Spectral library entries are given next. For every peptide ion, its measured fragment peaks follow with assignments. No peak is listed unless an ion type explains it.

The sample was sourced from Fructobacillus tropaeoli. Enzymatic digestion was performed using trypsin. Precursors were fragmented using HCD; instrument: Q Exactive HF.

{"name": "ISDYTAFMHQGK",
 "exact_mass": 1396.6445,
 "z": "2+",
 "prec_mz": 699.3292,
 "mz_values": [84.081,86.097,110.072,129.102,136.076,147.113,173.128,183.114,201.123,203.066,204.134,237.122,247.107,251.102,265.118,266.125,269.105,279.098,298.139,314.183,315.165,316.150,332.191,362.134,366.131,380.146,416.173,451.223,469.250,600.290,747.361,818.390],
 "intensity_values": [5,100,5,4,21,3,18,1,11,2,6,1,2,6,4,4,2,2,8,2,5,14,7,3,2,1,2,3,9,6,5,3],
 "ion": ["immonium K-NH3","immonium L/I","immonium H","y1-H2O","immonium Y","y1","a2","b2-H2O","b2","internal-SD","y2","internal-YT-CO","internal-YT-H2O","internal-DY-CO","internal-YT","internal-HQ","internal-MH","internal-DY","b3-H2O","y3-H2O","y3-NH3","b3","y3","internal-DYT-H2O","internal-SDY","internal-DYT","internal-FMH","y8-H2O^2","y4","y5","y6","y7"]}
Confidence: firm, 99%

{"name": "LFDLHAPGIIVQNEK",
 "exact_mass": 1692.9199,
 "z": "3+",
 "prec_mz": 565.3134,
 "mz_values": [70.066,72.081,74.061,84.045,84.081,86.097,101.071,110.071,120.081,129.102,130.086,147.112,155.081,181.109,199.180,201.123,209.103,227.174,228.134,229.119,233.165,251.149,258.145,261.159,276.156,322.188,366.176,372.149,373.175,376.186,381.251,390.197,437.213,500.249,501.228,513.245,518.255,617.322,626.337,697.371,730.415],
 "intensity_values": [8,19,1,2,4,100,2,14,17,6,2,6,2,1,1,2,6,1,6,2,8,2,2,1,2,3,7,1,1,1,1,4,4,2,4,2,4,7,1,3,2],
 "ion": ["immonium P","immonium V","y1^2","immonium E-H2O","immonium K-NH3","immonium L/I","immonium Q","immonium H","immonium F","y1-H2O","y1-NH3","y1","internal-PG","internal-HA-CO","internal-II-CO","internal-DL-CO","internal-HA","internal-II","internal-VQ","internal-DL","a2","internal-LH","y2-H2O","b2","y2","internal-LHA","internal-DLH","internal-QNE","y3-NH3","b3","internal-PGII","y3","internal-DLHA","y4-H2O","y4-NH3","internal-FDLH","y4","y5","b5","b6","y6"]}
Confidence: firm, 99%